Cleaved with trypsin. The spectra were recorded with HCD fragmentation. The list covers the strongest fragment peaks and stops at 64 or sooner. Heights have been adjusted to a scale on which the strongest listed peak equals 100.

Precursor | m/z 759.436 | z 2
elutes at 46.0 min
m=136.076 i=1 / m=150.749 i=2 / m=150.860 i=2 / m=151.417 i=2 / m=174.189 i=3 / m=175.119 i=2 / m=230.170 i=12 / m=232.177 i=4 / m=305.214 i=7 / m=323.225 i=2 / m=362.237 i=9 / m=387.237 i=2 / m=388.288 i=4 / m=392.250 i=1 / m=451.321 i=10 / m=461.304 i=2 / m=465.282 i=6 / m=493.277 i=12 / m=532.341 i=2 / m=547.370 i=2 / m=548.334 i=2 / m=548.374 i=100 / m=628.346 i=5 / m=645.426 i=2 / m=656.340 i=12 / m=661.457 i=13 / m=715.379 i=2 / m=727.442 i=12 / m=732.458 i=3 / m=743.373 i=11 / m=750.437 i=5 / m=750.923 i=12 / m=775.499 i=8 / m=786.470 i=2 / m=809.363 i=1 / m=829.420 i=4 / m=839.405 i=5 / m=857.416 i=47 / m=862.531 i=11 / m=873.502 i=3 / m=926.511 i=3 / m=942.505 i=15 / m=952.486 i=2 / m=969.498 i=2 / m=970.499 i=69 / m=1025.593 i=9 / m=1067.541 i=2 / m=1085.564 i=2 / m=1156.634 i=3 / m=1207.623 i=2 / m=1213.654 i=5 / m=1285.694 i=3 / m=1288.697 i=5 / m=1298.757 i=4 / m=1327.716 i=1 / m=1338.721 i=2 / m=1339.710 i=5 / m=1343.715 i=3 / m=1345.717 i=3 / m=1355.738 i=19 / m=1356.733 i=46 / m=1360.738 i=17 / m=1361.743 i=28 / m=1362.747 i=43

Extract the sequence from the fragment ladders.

In neutral form, the 2+ precursor at m/z 759.436 has a mass of 1516.857 Da.

y ladder from the C-terminus, baseline water + proton = 19.018:
y1 451.321: +432.303 = K(+304.21)
y2 548.374: +97.053 = P
y3 661.457: +113.083 = L/I
y4 775.499: +114.042 = N
y5 862.531: +87.032 = S
y6 1025.593: +163.062 = Y
y7 1156.634: +131.041 = M
Remaining mass between the last y ion and MH+: 361.23 = G with the terminal +304.21

Reading from the N-terminal end, the b series starts at a proton (1.007):
b1 362.237: +361.230 = G with the terminal +304.21
b2 493.277: +131.040 = M
b3 656.340: +163.063 = Y
b4 743.373: +87.033 = S
b5 857.416: +114.043 = N
b6 970.499: +113.083 = L/I
From the last b ion to the whole peptide (MH+ - H2O): 529.36 = a gap, perhaps K(+304.21) + P

The matched sequence, (+304.21)-GMYSNLPK(+304.21), has a theoretical mass of 1516.857 Da. The masses do not tell L from I, so that choice is not read from the ladders.

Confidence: confident, 99%
Peaks accounted for:
imm(Y): 136.08
whole tag: 305.21
b1: 362.24
y1: 451.32
a2: 465.28
b2: 493.28
y2: 548.37
a3: 628.35
b3: 656.34
y3: 661.46
a4: 715.38
b4: 743.37
precursor-H2O²⁺: 750.44
precursor-NH3²⁺: 750.92
y4: 775.50
a5: 829.42
b5-H2O: 839.41
b5: 857.42
y5: 862.53
a6: 942.51
b6-H2O: 952.49
b6: 970.50
y6: 1025.59
y7: 1156.63